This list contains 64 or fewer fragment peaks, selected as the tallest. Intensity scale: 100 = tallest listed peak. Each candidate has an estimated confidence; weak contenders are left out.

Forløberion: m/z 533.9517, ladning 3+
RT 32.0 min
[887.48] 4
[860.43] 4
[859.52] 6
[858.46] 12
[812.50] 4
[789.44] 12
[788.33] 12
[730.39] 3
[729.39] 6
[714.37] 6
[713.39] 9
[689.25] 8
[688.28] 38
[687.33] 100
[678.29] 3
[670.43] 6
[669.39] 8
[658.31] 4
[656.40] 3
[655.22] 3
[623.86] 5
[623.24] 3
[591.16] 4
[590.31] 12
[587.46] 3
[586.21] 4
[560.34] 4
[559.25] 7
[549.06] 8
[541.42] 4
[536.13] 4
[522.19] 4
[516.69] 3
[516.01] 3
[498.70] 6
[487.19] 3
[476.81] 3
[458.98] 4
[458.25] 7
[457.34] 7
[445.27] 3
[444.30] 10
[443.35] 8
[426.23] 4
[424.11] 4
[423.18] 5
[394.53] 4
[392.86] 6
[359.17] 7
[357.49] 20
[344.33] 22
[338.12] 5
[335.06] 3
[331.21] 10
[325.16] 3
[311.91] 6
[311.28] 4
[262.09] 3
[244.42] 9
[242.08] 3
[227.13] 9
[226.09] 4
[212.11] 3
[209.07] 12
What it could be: {"LLKPNM(+15.99)VTPGSDSPK": 0.99}
Formula: C69H118N18O23S
Intensity explained: 44%
Backbone bonds with an ion: 6 of 14
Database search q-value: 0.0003
Measured neutral mass: 1598.833 Da
Peptide ends: one end was not made by the enzyme
Labelled peaks: 209.07 (b2-H2O) | 331.21 (y3) | 344.33 (y7^2) | 357.49 (b6^2) | 444.30 (y9^2) | 457.34 (b8^2) | 590.31 (y6) | 591.16 (y6 iso1) | 623.24 (y12^2) | 687.33 (y7 or y13^2) | 713.39 (b6) | 788.33 (y8) | 812.50 (b7) | 887.48 (y9)

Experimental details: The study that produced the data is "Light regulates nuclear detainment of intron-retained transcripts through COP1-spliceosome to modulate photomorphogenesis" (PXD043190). Sample source (organism): Arabidopsis thaliana. Experimental condition: genotype: DCS5 overexpression (YFP tag); treatment: immunoprecipitation bait DCS5 (YFP tag). The digest was prepared with trypsin. The spectra come from Orbitrap Fusion, and fragmentation was by HCD. The fragment scans are low resolution (about ±0.5 m/z).